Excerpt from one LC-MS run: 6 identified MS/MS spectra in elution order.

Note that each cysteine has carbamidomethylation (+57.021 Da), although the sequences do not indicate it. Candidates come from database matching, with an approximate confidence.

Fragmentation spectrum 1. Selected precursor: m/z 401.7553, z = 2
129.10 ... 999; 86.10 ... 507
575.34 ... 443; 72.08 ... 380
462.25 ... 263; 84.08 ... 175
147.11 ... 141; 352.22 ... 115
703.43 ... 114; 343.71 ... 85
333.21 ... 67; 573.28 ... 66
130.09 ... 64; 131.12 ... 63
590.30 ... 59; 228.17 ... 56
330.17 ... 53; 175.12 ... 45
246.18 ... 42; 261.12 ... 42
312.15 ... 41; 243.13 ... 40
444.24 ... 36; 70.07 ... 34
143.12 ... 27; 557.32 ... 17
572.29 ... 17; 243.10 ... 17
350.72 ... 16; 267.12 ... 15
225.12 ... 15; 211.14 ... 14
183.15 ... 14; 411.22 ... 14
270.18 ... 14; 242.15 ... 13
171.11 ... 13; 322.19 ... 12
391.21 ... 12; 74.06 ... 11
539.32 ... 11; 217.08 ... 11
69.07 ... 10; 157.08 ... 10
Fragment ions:
immonium V	72.08
immonium K-NH3	84.08
immonium L/I	86.10
y(1)-H2O	129.10
y(1)-NH3	130.09
y(1)	147.11
b(2)-NH3	211.14
int ES	217.08
int IE-H2O	225.12
b(2)	228.17
int IE	243.13
y(2)	246.18
int IES-H2O	312.15
int IES	330.17
y(3)	333.21
y(6)-NH3++	343.71
y(6)++	352.22
y(4)-H2O	444.24
b(5)-H2O	539.32
b(5)	557.32
y(5)	575.34
y(6)	703.43
Peptide: VKIESVK [99%]
Cleavages seen: 5 of 6 | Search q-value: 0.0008 | Observed mass: 801.496 Da

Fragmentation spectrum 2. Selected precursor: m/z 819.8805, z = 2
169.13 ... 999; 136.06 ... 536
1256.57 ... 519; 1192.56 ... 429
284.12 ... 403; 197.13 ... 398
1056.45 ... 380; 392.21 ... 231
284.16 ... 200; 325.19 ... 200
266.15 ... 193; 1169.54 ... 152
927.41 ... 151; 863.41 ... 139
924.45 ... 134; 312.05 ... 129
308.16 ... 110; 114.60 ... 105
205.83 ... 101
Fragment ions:
int PVS-H2O	266.15
b(3)	284.12
int PVS	284.16
y(4)	392.21
y(9)-CH4SO	863.41
y(9)	927.41
y(10)	1056.45
y(11)	1169.54
y(12)-CH4SO	1192.56
y(12)	1256.57
Peptide: ADPVSLESM[Oxidation]DSVSTGK [90%]
Cleavages seen: 6 of 15 | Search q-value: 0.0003 | Observed mass: 1637.746 Da

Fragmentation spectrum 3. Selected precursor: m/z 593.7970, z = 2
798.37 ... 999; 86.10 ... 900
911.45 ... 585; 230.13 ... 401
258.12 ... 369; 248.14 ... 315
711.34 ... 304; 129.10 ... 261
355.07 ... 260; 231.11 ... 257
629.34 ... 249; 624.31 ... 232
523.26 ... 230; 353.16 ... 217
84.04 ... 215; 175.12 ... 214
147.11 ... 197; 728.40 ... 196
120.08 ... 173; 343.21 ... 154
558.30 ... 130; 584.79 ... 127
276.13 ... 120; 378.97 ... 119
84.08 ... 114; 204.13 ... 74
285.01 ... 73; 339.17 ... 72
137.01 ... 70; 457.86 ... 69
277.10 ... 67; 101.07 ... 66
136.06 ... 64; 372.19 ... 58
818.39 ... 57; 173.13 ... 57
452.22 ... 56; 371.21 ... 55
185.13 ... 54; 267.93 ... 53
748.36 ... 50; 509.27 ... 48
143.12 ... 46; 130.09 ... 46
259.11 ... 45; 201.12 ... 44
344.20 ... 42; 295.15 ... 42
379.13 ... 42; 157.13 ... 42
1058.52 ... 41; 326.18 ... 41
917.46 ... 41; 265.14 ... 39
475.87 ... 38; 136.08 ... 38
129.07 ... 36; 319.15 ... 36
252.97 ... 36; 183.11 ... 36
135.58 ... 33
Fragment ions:
immonium Q-NH3	84.04
immonium L/I	86.10
a(1)	101.07
immonium F	120.08
immonium Y	136.08
int IS-CO	173.13
y(1)	175.12
int IS-H2O	183.11
int IS	201.12
a(2)	248.14
b(2)-H2O	258.12
b(2)-NH3	259.11
b(2)	276.13
b(3)-H2O	371.21
b(3)-NH3	372.19
y(3)	452.22
y(4)	523.26
precursor-H2O++	584.79
y(5)	624.31
y(6)	711.34
y(7)	798.37
y(8)	911.45
y(9)	1058.52
Peptide: QFISSTAYNR [99%]
Cleavages seen: 8 of 9 | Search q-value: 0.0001 | Observed mass: 1185.579 Da

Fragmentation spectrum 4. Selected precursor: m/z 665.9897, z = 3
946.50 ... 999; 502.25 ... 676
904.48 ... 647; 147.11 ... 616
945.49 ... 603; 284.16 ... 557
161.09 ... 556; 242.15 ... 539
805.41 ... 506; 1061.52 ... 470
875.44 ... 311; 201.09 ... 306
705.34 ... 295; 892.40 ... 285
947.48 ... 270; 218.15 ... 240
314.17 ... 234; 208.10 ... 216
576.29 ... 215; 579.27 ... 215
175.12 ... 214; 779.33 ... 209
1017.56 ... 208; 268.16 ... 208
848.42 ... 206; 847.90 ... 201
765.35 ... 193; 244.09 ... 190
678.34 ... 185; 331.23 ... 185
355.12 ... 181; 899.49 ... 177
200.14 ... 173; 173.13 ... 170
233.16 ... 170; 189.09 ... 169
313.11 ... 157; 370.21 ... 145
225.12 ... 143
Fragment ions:
y(1)	147.11
a(2)	161.09
b(2)	189.09
int AGI	242.15
int DAG	244.09
b(3)-H2O	284.16
y(5)	576.29
y(6)	705.34
y(14)-H2O++	765.35
y(15)++	847.90
y(8)	875.44
y(9)	946.50
y(10)	1061.52
Peptide: TSLFENDKDAGIENESVK [90%]
Cleavages seen: 8 of 17 | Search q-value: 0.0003 | Observed mass: 1994.947 Da

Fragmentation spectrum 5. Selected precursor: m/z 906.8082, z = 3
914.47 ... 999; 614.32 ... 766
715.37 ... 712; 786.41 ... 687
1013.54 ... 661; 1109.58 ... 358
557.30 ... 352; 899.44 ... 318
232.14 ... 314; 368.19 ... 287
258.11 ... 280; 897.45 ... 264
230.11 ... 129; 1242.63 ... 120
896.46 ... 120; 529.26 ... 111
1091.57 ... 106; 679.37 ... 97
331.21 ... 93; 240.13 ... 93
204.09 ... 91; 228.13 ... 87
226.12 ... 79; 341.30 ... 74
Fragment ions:
int QV	228.13
a(3)	230.11
y(2)	232.14
int PAA	240.13
b(3)	258.11
y(3)	331.21
int PAAQ	368.19
y(5)	557.30
y(6)	614.32
y(7)	715.37
y(8)	786.41
y(9)-H2O	896.46
y(9)-NH3	897.45
b(9)	899.44
y(9)	914.47
y(10)	1013.54
b(11)-H2O	1091.57
b(11)	1109.58
y(12)	1242.63
Peptide: AEGLGLEQTPLPAAQTQVQATGPEVGR [90%]
Cleavages seen: 12 of 26 | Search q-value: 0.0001 | Observed mass: 2717.403 Da

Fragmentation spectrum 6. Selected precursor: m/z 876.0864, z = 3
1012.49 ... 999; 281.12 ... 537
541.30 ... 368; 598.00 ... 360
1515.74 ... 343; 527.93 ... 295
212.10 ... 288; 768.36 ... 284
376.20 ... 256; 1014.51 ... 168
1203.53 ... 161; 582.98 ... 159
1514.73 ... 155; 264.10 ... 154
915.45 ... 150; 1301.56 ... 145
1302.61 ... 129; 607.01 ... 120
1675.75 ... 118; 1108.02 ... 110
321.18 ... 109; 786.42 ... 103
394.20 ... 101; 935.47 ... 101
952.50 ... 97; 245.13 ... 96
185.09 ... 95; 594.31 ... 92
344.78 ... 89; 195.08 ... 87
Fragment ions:
int PS	185.09
b(2)-NH3	195.08
b(2)	212.10
int PF	245.13
b(3)-H2O	281.12
y(3)	321.18
b(4)-H2O	394.20
int PSKLD	541.30
y(6)	594.31
y(8)	768.36
y(9)	915.45
b(9)-NH3	935.47
b(9)	952.50
y(10)	1012.49
y(21)++	1108.02
y(13)	1301.56
Peptide: NPSLPSKLDPFESSDPFSSSSVSSK [90%]
Cleavages seen: 9 of 24 | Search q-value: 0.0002 | Observed mass: 2625.237 Da

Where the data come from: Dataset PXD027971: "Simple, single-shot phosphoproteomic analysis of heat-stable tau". Species in the dataset: Macaca mulatta and Rattus norvegicus. Heat-stable (boiled, high salt, beta-mercaptoethanol) brain lysate; DTT or TCEP reduction, iodoacetamide alkylation, trypsin digestion, C18 desalting; total or TiO2-enriched phosphopeptides; nanoAcquity C18 140 min gradient, Q Exactive Plus, top-20 DDA HCD. Conditions of this sample: material: dorsolateral prefrontal cortex; time: 7 years of age; age group: young; extract: heat-stable fraction, total lysate (unenriched). Protease used: trypsin.